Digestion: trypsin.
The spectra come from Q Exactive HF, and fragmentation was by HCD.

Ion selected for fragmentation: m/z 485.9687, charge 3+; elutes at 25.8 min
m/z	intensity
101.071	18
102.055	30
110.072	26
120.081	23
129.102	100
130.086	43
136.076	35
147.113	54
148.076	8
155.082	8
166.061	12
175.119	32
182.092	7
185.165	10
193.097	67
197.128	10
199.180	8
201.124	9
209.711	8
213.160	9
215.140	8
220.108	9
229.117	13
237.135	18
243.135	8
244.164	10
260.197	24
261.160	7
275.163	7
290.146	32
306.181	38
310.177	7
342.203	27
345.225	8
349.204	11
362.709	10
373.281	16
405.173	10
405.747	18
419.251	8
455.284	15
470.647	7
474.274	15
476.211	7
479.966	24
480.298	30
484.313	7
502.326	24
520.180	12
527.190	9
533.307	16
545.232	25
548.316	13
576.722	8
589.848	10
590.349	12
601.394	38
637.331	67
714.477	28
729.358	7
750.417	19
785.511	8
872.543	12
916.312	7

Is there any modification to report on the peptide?
None to report.

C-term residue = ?
Lysine (K)

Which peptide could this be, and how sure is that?
* QAKKQSALVELLK | 99%

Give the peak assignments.
129.10 is y1-H2O | 147.11 is y1 | 130.09 is y1-NH3 | 601.39 is y5 | 480.30 is precursor-NH3(3+) | 102.06 is imm E | 714.48 is y6 | 342.20 is internal LVE | 502.33 is y4 | 260.20 is y2 | 479.97 is precursor-H2O(3+) | 101.07 is a1 | 373.28 is y3 | 533.31 is b10-H2O(2+) | 455.28 is internal LVEL | 590.35 is b11-NH3(2+) | 872.54 is y8 | 589.85 is b11-H2O(2+) | 362.71 is b7-H2O(2+) | 419.25 is b8-H2O(2+) | 785.51 is y7 | 182.09 is b2-H2O | 484.31 is y4-H2O

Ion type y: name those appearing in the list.
y1, y2, y3, y4, y5, y6, y7 and y8.

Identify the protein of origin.
Albumin (ALB, A0A452QRW5, Ursus americanus), residues 543 to 555; number of other genes with the same peptide: 1.